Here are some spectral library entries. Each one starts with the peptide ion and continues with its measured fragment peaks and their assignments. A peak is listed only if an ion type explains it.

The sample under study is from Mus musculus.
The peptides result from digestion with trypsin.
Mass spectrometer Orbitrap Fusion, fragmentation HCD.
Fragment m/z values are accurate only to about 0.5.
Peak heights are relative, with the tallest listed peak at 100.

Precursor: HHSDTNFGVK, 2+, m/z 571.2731
129.11 25 y1-H2O
147.10 27 y1
247.13 12 a2
258.11 29 b2-NH3
275.08 55 b2
303.29 10 y3
362.10 4 b3
448.87 11 b8++
493.90 33 y9-H2O++
502.93 100 y9++
562.16 53 precursor-H2O++
665.29 10 y6
692.27 7 b6
780.35 10 y7
781.44 4 y7 iso1
867.34 74 y8
868.32 31 y8 iso1
878.35 5 b8-H2O
896.31 13 b8
897.32 9 b8 iso1
967.48 5 a9
995.43 9 b9
996.47 6 b9 iso1
1004.45 22 y9
1005.44 14 y9 iso1
Posterior probability: 0.99

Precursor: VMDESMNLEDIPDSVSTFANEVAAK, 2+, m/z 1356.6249
129.15 6 y1-H2O
218.09 5 y2
289.26 10 y3
517.36 6 y5
544.27 6 b5-H2O
562.30 6 b5
614.41 4 y6-NH3
631.32 6 y6
693.28 6 b6
702.36 9 y7
790.20 9 b7-NH3
807.28 11 b7
849.44 8 y8
903.39 10 b8-NH3
904.39 7 b8-NH3 iso1
920.48 17 b8
921.44 7 b8 iso1
950.50 8 y9
1032.35 6 b9-NH3
1037.47 23 y10
1038.61 15 y10 iso1
1049.43 12 b9
1050.54 6 b9 iso1
1146.56 9 b10-H2O
1147.46 9 b10-NH3
1164.49 19 b10
1165.41 6 b10 iso1
1259.50 8 b11-H2O
1277.44 15 b11
1435.67 100 y14
1436.69 59 y14 iso1
1663.95 10 y16
1792.92 7 y17
Posterior probability: 0.99